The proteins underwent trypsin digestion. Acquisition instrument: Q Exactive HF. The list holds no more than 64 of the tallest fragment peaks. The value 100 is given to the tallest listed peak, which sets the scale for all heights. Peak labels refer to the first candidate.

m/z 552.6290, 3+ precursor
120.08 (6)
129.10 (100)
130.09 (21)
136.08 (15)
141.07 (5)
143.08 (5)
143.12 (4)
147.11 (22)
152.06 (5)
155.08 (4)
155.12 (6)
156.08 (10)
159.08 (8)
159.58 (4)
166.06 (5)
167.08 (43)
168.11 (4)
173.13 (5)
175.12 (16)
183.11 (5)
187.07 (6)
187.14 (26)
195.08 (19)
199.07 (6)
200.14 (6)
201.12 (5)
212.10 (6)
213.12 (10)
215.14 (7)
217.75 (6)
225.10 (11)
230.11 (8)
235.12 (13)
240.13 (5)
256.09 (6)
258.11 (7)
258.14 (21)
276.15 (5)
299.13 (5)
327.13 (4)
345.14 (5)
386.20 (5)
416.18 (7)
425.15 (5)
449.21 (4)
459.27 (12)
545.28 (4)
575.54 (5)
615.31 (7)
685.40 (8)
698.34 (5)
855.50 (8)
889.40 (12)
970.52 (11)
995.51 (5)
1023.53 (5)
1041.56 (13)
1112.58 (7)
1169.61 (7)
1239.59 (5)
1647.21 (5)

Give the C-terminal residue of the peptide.
It is lysine (K).

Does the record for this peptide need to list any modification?
No reportable modification.

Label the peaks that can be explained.
- y1+, 147.11
- y2+, 276.15
- y6+, 685.40
- y8+, 855.50
- y9+, 970.52
- y10+, 1041.56
- y12+, 1169.61
- b2+, 200.14
- b4+, 386.20
- b7+, 615.31
- y1-H2O+, 129.10
- y1-NH3+, 130.09
- y2-H2O+, 258.14
- b2-NH3+, 183.11
- internal TGA-H2O, 212.10
- internal TGA, 230.11
- internal AAD, 258.11
- internal ADTG, 345.14

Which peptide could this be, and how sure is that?
KAADTGAADAVRGPVEK
Certainty: secure

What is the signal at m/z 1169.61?
The annotation at m/z 1169.61 is y12+, which stands for the last 12 residues (GAADAVRGPVEK), charge 1+.

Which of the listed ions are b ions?
b2, b4 and b7.

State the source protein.
Uncharacterized protein (CNMCM8927_000423, A0AAN5YU90, Aspergillus lentulus), residues 239 to 255; number of other genes with the same peptide: 1.

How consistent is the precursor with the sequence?
Theory gives m/z 552.6286; the error is then +0.8 ppm.